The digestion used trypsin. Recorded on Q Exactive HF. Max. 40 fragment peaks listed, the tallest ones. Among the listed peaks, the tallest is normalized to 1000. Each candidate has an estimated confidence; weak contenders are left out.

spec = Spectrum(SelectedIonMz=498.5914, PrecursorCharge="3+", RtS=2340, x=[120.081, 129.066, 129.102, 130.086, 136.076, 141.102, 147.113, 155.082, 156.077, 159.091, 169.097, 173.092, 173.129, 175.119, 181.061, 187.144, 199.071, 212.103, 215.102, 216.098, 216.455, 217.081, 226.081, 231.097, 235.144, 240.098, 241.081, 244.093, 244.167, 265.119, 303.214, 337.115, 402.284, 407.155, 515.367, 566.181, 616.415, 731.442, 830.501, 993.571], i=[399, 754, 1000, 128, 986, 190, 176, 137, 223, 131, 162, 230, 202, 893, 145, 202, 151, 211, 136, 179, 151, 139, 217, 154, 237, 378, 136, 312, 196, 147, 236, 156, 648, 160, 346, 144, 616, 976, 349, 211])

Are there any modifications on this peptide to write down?
No, none.

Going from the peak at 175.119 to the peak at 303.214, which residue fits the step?
With a residue mass of 128.095, lysine (K) matches the gap of 128.095.

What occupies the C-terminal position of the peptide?
R (arginine).

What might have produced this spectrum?
1) EQNEYVDTIVKR (99%)

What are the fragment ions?
immonium Y at 136.08, y1 at 175.12, internal DT-H2O at 199.07, internal VD at 215.10, internal NE-CO at 216.10, internal DT at 217.08, internal NE-H2O at 226.08, b2-H2O at 240.10, b2-NH3 at 241.08, internal NE at 244.09, y2 at 303.21, y3 at 402.28, internal NEY at 407.16, y4 at 515.37, y5 at 616.42, y6 at 731.44, y7 at 830.50, y8 at 993.57

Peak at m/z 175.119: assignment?
At m/z 175.119: y1, corresponding to the last residue (R), charge 1+.

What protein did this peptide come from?
Mannitol-1-phosphate 5-dehydrogenase (mpdA, Q4X1A4, Aspergillus fumigatus), residues 270 to 281 (shared; other genes: 2).